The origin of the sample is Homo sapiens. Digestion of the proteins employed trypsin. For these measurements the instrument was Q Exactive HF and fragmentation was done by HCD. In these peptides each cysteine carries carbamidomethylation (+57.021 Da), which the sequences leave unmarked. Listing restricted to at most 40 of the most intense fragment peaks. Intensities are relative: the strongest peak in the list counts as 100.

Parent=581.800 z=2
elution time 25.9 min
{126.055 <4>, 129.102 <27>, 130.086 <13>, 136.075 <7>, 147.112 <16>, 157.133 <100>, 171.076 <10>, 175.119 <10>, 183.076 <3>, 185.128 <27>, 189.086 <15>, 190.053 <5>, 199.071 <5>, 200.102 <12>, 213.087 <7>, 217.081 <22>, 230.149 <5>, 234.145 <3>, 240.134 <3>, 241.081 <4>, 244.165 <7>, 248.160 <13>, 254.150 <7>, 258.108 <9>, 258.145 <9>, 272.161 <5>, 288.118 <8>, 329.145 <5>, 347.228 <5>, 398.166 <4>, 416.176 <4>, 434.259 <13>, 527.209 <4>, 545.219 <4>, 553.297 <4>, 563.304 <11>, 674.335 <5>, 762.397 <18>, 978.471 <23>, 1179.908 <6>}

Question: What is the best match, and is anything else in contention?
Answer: AISEAQESVTK
Assignment confidence: 99%
Other possibilities: none found

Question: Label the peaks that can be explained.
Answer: y1 at 147.11, y2 at 248.16, y3 at 347.23, y4 at 434.26, y5 at 563.30, y7 at 762.40, y9 at 978.47, b2 at 185.13, b3 at 272.16, y1-H2O at 129.10, y1-NH3 at 130.09, y2-H2O at 230.15, y6-NH3 at 674.34, b3-H2O at 254.15, a2 at 157.13, a3 at 244.17, SE-CO internal at 189.09, SE-H2O internal at 199.07, AQ internal at 200.10, SE internal at 217.08, QE internal at 258.11, SEA internal at 288.12, EAQ internal at 329.15, SEAQ internal at 416.18

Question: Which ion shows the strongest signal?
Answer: m/z: 157.133 | Ion: a2 | Description: the first 2 residues (AI), charge 1+, minus CO

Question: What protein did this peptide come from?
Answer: Zinc finger CCCH domain-containing protein 14 (ZC3H14, Q6PJT7), residues 358 to 368.

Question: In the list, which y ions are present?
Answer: y1, y2, y3, y4, y5, y7 and y9.